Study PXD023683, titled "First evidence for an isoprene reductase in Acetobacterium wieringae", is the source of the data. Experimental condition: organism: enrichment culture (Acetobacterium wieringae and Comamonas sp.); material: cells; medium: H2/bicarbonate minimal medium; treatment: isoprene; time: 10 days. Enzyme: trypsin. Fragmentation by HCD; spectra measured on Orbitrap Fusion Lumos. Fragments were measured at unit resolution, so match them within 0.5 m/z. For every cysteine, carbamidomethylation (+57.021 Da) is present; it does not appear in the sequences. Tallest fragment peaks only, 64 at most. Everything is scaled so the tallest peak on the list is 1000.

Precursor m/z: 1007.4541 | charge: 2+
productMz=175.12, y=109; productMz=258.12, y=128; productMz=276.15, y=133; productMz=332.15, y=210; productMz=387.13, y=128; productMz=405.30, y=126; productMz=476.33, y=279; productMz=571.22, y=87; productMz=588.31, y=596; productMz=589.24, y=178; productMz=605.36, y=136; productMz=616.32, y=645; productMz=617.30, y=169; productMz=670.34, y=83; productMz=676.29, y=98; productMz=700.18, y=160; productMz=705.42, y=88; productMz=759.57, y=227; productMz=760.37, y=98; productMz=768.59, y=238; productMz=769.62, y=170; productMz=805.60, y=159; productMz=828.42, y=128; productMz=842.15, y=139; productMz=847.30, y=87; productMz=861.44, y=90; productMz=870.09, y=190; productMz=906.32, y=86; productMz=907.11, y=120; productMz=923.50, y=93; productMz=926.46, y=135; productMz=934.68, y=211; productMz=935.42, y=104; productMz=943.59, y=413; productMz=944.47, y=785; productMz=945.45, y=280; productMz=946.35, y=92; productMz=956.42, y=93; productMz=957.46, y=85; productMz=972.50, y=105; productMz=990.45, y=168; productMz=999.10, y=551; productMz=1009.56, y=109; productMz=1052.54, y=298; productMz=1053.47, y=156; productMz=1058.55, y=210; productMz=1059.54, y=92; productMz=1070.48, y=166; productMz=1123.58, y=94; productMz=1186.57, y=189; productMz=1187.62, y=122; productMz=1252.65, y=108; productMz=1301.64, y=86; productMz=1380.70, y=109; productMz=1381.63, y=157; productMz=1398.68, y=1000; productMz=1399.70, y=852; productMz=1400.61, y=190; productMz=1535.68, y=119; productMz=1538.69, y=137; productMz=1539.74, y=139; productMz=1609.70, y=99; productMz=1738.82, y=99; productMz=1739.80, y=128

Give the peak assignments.
276.15 y2 +EK | 405.30 y3 +E | 476.33 y4 +A | 605.36 y5 +E | 676.29 y6 +A | 847.30 y8 +GN | 944.47 y9 +P | 1058.55 y10 +N | 1186.57 y11 +K | 1301.64 y12 +D | 1398.68 y13 +P | 1535.68 y14 +H | 768.59 y14^2 | 842.15 y15^2 +F | 332.15 b3 +AME | 616.32 b5 +FH | 828.42 b7 +PD | 956.42 b8 +K | 1070.48 b9 +N | 705.42 b13^2 | 1538.69 b14 +E | 1609.70 b15 +A | 805.60 b15^2 | 1738.82 b16 +E | 870.09 b16^2 | 258.12 y2-H2O | 926.46 y9-H2O | 1380.70 y13-H2O | 759.57 y14-H2O^2 | 1052.54 b9-H2O | 175.12 a2 | 588.31 a5 or y5-NH3 | 1381.63 y13-NH3 or a13 | 617.30 b5+i | 945.45 y9+i | 1059.54 y10+i | 1187.62 y11+i | 1399.70 y13+i | 1539.74 b14+i | 1739.80 b16+i

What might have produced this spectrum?
AMEFHPDKNPGNAEAEEK
Reliability: 99%

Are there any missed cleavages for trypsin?
Missed cleavages: 1; C-terminal to K8.

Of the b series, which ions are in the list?
b3, b5, b7, b8, b9, b13, b14, b15 and b16.

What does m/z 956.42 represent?
The ion b8 gives the peak at m/z 956.42; it corresponds to the first 8 residues (AMEFHPDK), charge 1+.